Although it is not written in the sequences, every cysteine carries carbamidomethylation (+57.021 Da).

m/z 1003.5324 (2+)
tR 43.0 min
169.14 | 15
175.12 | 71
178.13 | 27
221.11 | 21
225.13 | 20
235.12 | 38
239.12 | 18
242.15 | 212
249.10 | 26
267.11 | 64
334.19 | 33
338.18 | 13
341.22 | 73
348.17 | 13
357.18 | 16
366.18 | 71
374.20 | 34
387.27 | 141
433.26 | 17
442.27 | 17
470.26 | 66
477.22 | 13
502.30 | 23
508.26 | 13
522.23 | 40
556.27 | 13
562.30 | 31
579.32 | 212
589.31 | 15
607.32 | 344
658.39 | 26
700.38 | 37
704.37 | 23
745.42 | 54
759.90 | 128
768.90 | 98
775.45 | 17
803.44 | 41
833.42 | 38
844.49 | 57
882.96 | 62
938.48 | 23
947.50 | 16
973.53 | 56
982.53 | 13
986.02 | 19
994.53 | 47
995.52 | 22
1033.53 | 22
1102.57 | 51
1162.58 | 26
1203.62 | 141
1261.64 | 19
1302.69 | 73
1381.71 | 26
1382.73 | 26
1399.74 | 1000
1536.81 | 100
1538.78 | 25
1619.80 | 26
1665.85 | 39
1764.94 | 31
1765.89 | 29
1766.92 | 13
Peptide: LQVEHPVTEEVSGVDLVR
Confidence in the match: high, 99%
Alternatives: nothing close
Chemical formula: C87H144N24O30
Calculated mass: 2005.0480 Da
Precursor mass error: +1.1 ppm
Share of listed intensity explained: 89%
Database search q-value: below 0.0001
Stretches of unproven order: L1-Q2, G13-V14, L16-V17
Marked peaks: 175.12 (y1), 225.13 (b2-NH3), 235.12 (int HP), 239.12 (int EH-CO), 242.15 (b2), 249.10 (int EH-H2O), 267.11 (int EH), 334.19 (int HPV), 341.22 (b3), 348.17 (int VEH-H2O), 366.18 (int VEH), 387.27 (y3), 442.27 (a4), 470.26 (b4), 502.30 (y4), 579.32 (a5), 589.31 (b5-H2O), 607.32 (b5), 658.39 (y6), 700.38 (y13++), 704.37 (b6), 745.42 (y7), 759.90 (y14-H2O++), 768.90 (y14++), 775.45 (a7), 803.44 (b7), 833.42 (y15++), 844.49 (y8), 882.96 (y16++), 938.48 (y17-NH3++), 973.53 (y9), 994.53 (parent-H2O++), 1033.53 (b9), 1102.57 (y10), 1162.58 (b10), 1203.62 (y11), 1261.64 (b11), 1302.69 (y12), 1399.74 (y13), 1536.81 (y14), 1619.80 (b15), 1665.85 (y15)

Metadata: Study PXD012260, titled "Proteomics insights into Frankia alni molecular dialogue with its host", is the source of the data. The sample originates from Frankia alni ACN14a. Proteins briefly run into SDS-PAGE, excised as a single band, trypsin-digested; peptides analysed by nanoLC-MS/MS on a Q Exactive HF. Recorded for this sample: strain: ACN14a. The peptides come from proteins digested with trypsin.